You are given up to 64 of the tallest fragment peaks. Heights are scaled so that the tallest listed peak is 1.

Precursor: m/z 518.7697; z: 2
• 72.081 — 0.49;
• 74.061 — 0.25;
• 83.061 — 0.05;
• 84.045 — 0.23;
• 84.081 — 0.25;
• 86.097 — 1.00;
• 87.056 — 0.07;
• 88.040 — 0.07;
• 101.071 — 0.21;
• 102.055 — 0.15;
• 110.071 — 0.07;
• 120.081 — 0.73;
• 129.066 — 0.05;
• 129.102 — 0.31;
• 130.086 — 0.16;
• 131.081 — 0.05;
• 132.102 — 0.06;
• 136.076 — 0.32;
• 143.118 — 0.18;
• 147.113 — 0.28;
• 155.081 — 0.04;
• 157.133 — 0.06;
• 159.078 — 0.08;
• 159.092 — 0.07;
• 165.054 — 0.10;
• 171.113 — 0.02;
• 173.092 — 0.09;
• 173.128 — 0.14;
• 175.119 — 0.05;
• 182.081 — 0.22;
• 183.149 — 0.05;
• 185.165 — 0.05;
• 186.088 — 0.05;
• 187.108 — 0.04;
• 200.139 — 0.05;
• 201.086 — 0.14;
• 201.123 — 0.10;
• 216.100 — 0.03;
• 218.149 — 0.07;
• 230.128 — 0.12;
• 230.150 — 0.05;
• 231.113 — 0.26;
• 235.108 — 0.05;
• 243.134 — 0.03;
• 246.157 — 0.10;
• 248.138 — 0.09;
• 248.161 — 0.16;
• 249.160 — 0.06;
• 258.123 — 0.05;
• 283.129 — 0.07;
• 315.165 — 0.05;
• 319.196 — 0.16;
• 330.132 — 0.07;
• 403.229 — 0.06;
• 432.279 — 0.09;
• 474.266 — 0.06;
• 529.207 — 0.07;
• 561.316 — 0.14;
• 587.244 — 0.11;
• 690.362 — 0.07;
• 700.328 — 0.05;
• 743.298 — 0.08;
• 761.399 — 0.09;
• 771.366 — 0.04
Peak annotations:
ion	m/z
y1+ +K	147.11
y2+ +T	248.16
y3+ +A	319.20
y4+ +I	432.28
y5+ +E	561.32
y6+ +E	690.36
y7+ +A	761.40
y1-H2O+	129.10
y1-NH3+	130.09
y2-H2O+	230.15
b2-H2O+	258.12
b5-H2O+	587.24
b6-H2O+	700.33
b7-H2O+	771.37
a1+	101.07
a2+	248.14
internal AT-H2O	155.08
internal AT	173.09
internal AE	201.09
internal EI	243.13
immonium T	74.06
immonium E-H2O	84.05
immonium K-NH3	84.08
immonium L/I	86.10
immonium E	102.06
immonium F	120.08
Plausible peptides:
- QFAEEIATK, 0.99
Modified residues: none; Chemical formula: C46H73N11O16; Precursor error: +1.1 ppm; Intensity explained: 58%; Bond coverage: 7 of 8; Source protein: Carboxylic ester hydrolase (cel.1, Q7SXC0); Organism: Danio rerio; Neutral mass: 1035.525 Da; Order not fixed by the main ion series: Q1-F2

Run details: The sample under study is from Danio rerio. Experimental condition: material: whole larvae; time: 6 days post fertilization. Digested with trypsin. The peptides were measured on Q Exactive.